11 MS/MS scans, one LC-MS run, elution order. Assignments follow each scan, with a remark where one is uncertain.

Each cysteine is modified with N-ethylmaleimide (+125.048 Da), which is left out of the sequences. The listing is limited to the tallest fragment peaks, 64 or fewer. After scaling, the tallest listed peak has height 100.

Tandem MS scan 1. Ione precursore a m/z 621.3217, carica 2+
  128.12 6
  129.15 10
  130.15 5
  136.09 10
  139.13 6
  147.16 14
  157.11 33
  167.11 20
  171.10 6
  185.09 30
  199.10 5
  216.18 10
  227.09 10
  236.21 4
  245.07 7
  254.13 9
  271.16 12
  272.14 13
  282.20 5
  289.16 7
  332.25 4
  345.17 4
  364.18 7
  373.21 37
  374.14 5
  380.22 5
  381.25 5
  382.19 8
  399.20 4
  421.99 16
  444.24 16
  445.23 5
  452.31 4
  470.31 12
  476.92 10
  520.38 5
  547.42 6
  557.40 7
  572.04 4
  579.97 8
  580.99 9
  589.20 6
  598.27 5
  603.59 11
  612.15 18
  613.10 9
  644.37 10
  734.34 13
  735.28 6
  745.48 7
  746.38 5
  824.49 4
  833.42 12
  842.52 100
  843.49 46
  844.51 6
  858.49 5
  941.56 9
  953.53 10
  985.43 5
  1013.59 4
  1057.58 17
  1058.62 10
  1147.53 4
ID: (ac)-AASQPTSLAPEK
Conf.: 0.80
Neutral mass: 1240.629 Da
Fragment annotation: y8 at 842.52; y8 isotope at 843.49; y3 at 373.21; a2 at 157.11; b2 at 185.09; b2-H2O at 167.11; prec-H2O 2+ at 612.15; y10 at 1057.58; y4 at 444.24; y8 2+ at 421.99; y1 at 147.16; b3 at 272.14; y9-H2O 2+ at 476.92; y10 isotope at 1058.62; y6 at 644.37; y9-NH3 at 953.53; y1-H2O at 129.15; b3-H2O at 254.13; b4-H2O at 382.19; y5 at 557.40; y7 at 745.48; y3 isotope at 374.14; y4 isotope at 445.23; b6 at 598.27; y8-H2O at 824.49

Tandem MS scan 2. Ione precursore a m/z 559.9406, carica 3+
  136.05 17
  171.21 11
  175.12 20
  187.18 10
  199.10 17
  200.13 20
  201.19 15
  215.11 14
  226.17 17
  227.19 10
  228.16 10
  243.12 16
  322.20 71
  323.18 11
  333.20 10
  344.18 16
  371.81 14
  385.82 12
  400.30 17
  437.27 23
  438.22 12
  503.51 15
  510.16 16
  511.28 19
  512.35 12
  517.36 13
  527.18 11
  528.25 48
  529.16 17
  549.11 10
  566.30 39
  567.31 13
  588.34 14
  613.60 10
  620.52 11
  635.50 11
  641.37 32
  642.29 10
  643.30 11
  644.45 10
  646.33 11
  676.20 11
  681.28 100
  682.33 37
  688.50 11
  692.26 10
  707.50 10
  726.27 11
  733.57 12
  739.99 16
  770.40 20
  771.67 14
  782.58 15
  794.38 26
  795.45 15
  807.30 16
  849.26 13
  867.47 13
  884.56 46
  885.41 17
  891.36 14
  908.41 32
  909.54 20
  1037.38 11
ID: (ac)-KAGTQIENIDEDFR
Conf.: 0.85
Neutral mass: 1676.800 Da
Residues the ladder does not order: A2-T4
Fragment annotation: y5 at 681.28; y2 at 322.20; b5 at 528.25; b8 at 884.56; y4 at 566.30; y5 isotope at 682.33; b6 at 641.37; y7 at 908.41; y6 at 794.38; y3 at 437.27; y1 at 175.12; y7 isotope at 909.54; b7 at 770.40; b5-NH3 at 511.28; b5 isotope at 529.16; b4 at 400.30; b8 isotope at 885.41; y6 isotope at 795.45; y7-NH3 at 891.36; y4 isotope at 567.31; b7 2+ at 385.82; y8 at 1037.38; b1 at 171.21; b6 isotope at 642.29

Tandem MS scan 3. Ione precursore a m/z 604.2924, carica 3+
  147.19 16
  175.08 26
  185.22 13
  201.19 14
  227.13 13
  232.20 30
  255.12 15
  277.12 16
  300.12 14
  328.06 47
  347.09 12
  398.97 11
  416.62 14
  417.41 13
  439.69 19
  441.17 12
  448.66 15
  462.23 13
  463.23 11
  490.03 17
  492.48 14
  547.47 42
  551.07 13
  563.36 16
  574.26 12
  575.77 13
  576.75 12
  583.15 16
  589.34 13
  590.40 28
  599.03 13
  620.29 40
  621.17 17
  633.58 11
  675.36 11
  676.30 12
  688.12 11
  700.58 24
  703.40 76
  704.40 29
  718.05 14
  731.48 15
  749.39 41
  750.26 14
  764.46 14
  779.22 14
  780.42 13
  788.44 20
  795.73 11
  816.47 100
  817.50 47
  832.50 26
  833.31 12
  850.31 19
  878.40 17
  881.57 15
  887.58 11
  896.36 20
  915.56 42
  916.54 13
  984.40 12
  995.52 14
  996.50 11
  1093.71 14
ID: (ac)-RDYLLLVM(ox)EGTDDGR
Conf.: 0.25
Neutral mass: 1809.855 Da
Fragment annotation: b6 at 816.47; b5 at 703.40; b6 isotope at 817.50; b7 at 915.56; y13 2+ or y7 at 749.39; y6 at 620.29; y2 at 232.20; b5 isotope at 704.40; b4 at 590.40; y1 at 175.08; y8 at 896.36; y6 isotope at 621.17; y5 at 563.36; y8 2+ at 448.66; y9 at 995.52; y4 at 462.23; b7 isotope at 916.54; y3 at 347.09; b11 2+ or a5 at 675.36; y9 isotope at 996.50

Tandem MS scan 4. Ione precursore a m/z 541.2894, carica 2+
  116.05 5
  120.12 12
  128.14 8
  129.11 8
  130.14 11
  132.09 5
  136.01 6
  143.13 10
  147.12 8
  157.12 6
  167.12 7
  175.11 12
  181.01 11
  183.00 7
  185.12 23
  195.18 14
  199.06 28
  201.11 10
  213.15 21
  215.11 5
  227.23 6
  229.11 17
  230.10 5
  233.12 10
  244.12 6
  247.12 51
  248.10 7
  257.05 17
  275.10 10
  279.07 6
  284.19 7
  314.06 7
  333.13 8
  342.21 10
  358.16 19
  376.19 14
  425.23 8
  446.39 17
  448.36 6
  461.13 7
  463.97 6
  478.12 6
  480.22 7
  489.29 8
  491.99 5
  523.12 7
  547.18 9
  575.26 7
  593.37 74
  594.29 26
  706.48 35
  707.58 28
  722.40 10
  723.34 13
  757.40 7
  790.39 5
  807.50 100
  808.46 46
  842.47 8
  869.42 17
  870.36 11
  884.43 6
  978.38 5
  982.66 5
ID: (+26)-TM(ox)TLFSALR
Conf.: 0.90
Neutral mass: 1080.564 Da
Residues the ladder does not order: A7-L8
Fragment annotation: y7 at 807.50; y5 at 593.37; a2 at 247.12; y7 isotope at 808.46; y6 at 706.48; y5 isotope at 594.29; b3-H2O at 358.16; y4 at 446.39; b2-H2O at 257.05; b3 at 376.19; b6 at 723.34; Imm-F at 120.12; y1 at 175.11; b2 at 275.10; y3-NH3 at 342.21; b4 at 489.29; b1 at 128.14; y1-H2O at 157.12; y7-NH3 at 790.39

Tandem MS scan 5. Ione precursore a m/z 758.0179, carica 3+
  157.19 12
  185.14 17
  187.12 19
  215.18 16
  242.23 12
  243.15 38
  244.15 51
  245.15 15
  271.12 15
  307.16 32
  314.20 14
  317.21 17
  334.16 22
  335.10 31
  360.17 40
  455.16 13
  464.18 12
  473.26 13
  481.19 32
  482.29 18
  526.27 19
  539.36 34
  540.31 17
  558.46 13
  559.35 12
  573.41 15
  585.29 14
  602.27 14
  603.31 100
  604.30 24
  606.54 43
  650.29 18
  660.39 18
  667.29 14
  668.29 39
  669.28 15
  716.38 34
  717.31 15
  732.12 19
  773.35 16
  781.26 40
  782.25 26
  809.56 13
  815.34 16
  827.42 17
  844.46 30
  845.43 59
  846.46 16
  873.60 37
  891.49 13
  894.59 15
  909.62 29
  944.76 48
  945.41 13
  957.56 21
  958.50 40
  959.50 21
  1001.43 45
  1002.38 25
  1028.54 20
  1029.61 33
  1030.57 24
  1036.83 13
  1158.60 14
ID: (ac)-EYFGEFGEIEAIELPM(ox)DPK
Conf.: 0.85
From protein: Heterogeneous nuclear ribonucleoprotein A/B (HNRNPAB, Q99729)
Location: 172-190
Neutral mass: 2271.032 Da
Residues the ladder does not order: E1-Y2, F3-G4, G7-E8, P15-M16, P18-K19
Fragment annotation: y5 at 603.31; y7 at 845.43; y2 at 244.15; b8 at 1001.43; y8 at 958.50; b5 at 668.29; b4 at 539.36; y6 at 716.38; y9 at 1029.61; a2 at 307.16; b2 at 335.10; b8 isotope at 1002.38; y5 isotope at 604.30; y9 isotope at 1030.57; b16 2+ at 957.56; y8 isotope at 959.50; b5-H2O at 650.29; b2-H2O at 317.21; y7-H2O at 827.42; b6 at 815.34; y7 isotope at 846.46; b5 isotope at 669.28; y6 isotope at 717.31; y10 at 1158.60; y5-H2O at 585.29; b3-H2O at 464.18

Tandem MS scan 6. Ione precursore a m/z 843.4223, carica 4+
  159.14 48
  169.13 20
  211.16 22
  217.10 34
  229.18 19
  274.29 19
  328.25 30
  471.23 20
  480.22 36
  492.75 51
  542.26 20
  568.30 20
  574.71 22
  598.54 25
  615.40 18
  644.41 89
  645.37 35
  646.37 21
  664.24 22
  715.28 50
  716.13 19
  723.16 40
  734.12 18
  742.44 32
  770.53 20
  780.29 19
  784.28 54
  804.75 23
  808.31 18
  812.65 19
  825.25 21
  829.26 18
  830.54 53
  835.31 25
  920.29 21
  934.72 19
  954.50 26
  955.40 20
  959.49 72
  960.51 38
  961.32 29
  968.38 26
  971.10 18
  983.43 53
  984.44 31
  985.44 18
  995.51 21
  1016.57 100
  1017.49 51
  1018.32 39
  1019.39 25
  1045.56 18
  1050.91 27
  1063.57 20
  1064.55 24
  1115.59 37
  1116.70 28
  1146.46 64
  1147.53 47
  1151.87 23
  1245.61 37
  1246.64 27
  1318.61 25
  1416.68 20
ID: no peptide assigned
Neutral mass: 3369.660 Da

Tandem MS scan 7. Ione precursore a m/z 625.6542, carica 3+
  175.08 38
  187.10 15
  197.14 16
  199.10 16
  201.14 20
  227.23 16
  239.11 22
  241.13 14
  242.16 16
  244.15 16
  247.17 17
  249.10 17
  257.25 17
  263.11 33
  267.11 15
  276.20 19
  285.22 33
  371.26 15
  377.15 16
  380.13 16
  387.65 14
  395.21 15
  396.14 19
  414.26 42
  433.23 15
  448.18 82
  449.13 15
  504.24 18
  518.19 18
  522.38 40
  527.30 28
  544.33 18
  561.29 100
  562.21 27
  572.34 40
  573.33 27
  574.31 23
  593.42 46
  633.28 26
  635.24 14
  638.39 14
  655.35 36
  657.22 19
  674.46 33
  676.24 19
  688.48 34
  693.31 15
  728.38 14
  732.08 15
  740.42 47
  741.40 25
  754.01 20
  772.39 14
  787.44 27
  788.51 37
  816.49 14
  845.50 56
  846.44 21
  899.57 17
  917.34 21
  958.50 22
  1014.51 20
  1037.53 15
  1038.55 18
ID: (ac)-ELELQFDLGNLLASDR
Conf.: 0.85
From protein: Ribosome biogenesis regulatory protein homolog (RRS1, Q15050)
Location: 29-44
Neutral mass: 1873.941 Da
Residues the ladder does not order: E1-L2, F6-D7, S14-D15
Fragment annotation: y5 at 561.29; y4 at 448.18; y8 at 845.50; b3 at 414.26; y1 at 175.08; y7 at 788.51; b5 at 655.35; y6 at 674.46; b2 at 285.22; b4 at 527.30; y5 isotope at 562.21; y9 at 958.50; y8 isotope at 846.44; b9 2+ or y5-NH3 at 544.33; a2 at 257.25; y3 at 377.15; y4 isotope at 449.13; b2-H2O at 267.11

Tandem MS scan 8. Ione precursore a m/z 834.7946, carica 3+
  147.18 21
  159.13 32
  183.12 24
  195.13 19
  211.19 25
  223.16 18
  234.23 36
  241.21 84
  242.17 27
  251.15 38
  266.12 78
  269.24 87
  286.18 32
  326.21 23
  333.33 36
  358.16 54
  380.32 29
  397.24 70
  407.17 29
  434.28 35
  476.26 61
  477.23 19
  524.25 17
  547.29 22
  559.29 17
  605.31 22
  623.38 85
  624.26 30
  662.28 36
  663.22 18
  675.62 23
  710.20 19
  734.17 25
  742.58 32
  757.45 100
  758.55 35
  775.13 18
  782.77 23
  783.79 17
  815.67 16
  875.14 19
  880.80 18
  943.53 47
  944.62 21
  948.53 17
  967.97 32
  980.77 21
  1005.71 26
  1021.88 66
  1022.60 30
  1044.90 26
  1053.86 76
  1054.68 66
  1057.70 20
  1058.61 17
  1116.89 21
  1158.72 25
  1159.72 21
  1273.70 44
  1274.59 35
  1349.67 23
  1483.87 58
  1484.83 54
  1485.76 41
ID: (ac)-LLQPPAPIM(ox)PLDTNWPLLTVSK
Conf.: 0.75
Neutral mass: 2501.362 Da
Fragment annotation: y7 at 757.45; b2 at 269.24; a2 at 241.21; y19 2+ at 1053.86; b3 at 397.24; y13 at 1483.87; y13 isotope at 1484.83; y8 at 943.53; y11 at 1273.70; b2-H2O at 251.15; y2 at 234.23; b6 at 662.28; y3 at 333.33; y4 at 434.28; y7 isotope at 758.55; y11 isotope at 1274.59; Imm-W at 159.13; y13 2+ at 742.58; b3-NH3 or b7 2+ at 380.32; y10 at 1158.72; y5 at 547.29; y8 isotope at 944.62; y10 isotope at 1159.72; y1 at 147.18; y9 at 1057.70; b6 isotope at 663.22; y9 isotope at 1058.61

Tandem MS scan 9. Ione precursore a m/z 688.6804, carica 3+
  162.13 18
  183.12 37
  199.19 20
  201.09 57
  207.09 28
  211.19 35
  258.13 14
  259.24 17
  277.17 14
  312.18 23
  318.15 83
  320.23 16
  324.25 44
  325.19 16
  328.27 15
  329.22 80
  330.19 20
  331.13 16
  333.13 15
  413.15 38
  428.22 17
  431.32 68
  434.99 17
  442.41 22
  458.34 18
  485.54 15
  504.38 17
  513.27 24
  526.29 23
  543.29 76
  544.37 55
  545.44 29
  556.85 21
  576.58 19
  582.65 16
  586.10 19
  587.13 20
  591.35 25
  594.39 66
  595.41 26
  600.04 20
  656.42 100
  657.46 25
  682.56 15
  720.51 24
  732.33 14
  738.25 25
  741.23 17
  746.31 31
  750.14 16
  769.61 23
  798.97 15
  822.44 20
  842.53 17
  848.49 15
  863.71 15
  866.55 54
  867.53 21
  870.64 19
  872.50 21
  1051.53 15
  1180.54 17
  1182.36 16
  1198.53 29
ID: (ac)-FQIYFDNCPLLTIPGR
Conf.: 0.90
Neutral mass: 2063.019 Da
Residues the ladder does not order: F1-Q2, D6-C8, P14-R16
Fragment annotation: y6 at 656.42; b2 at 318.15; y3 at 329.22; y5 at 543.29; b3 at 431.32; b4 at 594.39; y8 at 866.55; b3-H2O at 413.15; b8 at 1198.53; b4 isotope at 595.41; y6 isotope at 657.46; y3-NH3 at 312.18; y7 at 769.61; y5-NH3 at 526.29; y4 at 442.41; y8 isotope at 867.53; b8 2+ at 600.04; a1 at 162.13; b5 at 741.23; b8-H2O at 1180.54

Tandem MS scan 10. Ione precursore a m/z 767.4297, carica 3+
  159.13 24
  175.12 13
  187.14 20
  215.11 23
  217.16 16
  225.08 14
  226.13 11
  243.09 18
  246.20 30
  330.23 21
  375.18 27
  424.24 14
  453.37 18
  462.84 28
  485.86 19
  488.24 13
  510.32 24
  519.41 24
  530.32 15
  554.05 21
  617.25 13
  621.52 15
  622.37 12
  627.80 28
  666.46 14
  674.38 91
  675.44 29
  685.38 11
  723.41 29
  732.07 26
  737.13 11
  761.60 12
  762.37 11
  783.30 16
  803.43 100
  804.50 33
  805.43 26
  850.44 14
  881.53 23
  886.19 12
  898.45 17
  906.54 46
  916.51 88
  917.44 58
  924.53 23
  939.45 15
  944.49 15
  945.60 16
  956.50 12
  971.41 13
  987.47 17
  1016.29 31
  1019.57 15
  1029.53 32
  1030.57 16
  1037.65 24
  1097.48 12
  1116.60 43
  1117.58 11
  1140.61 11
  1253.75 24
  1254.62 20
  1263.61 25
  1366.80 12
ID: (ac)-LSKPELLTLFSILEGELEAR
Conf.: 0.35
Neutral mass: 2299.267 Da
Fragment annotation: y7 at 803.43; y6 at 674.38; y8 at 916.51; y8 isotope at 917.44; b8-H2O at 906.54; y10 at 1116.60; y7 isotope at 804.50; y9 at 1029.53; y2 at 246.20; y6 isotope at 675.44; b8 2+ at 462.84; y3 at 375.18; y11 at 1263.61; b9 2+ at 519.41; b9 at 1037.65; b11-H2O at 1253.75; b8 at 924.53; a2 at 215.11; b11-H2O isotope at 1254.62; b2 at 243.09; y9 isotope at 1030.57; b2-H2O at 225.08; y5 at 617.25; y1 at 175.12; y4 at 488.24; b12-H2O at 1366.80; prec-H2O 3+ at 761.60; y10 isotope at 1117.58

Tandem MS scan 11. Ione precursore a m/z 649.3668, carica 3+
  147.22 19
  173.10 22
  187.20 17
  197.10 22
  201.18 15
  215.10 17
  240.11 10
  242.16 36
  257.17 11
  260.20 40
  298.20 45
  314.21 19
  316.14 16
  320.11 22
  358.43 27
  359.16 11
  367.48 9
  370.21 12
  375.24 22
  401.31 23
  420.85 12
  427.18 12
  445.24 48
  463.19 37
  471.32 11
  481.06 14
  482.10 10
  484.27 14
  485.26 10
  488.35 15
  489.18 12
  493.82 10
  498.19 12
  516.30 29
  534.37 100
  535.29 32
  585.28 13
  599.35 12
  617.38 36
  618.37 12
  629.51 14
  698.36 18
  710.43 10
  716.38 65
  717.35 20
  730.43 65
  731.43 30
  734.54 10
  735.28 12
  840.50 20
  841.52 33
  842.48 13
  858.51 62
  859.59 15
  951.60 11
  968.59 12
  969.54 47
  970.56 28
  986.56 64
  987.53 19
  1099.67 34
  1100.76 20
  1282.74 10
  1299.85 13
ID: (ac)-TATFAISILQQIELDLK
Conf.: 0.85
Neutral mass: 1945.079 Da
Residues the ladder does not order: T1-A2, S7-I8
Fragment annotation: b5 at 534.37; y6 at 730.43; b7-H2O at 716.38; y8 at 986.56; y7 at 858.51; b4-H2O at 445.24; b3-H2O at 298.20; y2 at 260.20; b4 at 463.19; y5 at 617.38; y2-H2O at 242.16; y9 at 1099.67; y7-NH3 at 841.52; b5 isotope at 535.29; y6 isotope at 731.43; b5-H2O at 516.30; b2-H2O at 197.10; y3 at 375.24; y7-H2O at 840.50; y9 isotope at 1100.76; b7-H2O isotope at 717.35; y8 isotope at 987.53; y1 at 147.22; b2 at 215.10; a2 at 187.20; b3 at 316.14; y7 isotope at 859.59; y4 at 488.35; b9 2+ at 481.06; y11 at 1299.85; y7-NH3 isotope at 842.48; y5 isotope at 618.37; y8-H2O at 968.59; y5-H2O at 599.35; y4-NH3 at 471.32; y8 2+ at 493.82; y11-NH3 at 1282.74

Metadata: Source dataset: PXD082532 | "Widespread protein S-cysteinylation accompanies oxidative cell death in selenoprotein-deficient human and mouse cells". The study covers Homo sapiens and Mus musculus. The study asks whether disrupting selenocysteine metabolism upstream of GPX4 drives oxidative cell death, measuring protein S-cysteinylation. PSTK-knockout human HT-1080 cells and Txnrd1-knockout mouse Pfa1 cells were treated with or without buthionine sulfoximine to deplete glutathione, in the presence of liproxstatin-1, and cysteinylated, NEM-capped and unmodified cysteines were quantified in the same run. The sample: extract: in-gel tryptic digest. Peptides were generated by digestion with trypsin. Fragmentation was carried out by HCD, with Orbitrap Fusion Lumos as the instrument. Fragment masses are of low resolution, good to about 0.5 m/z.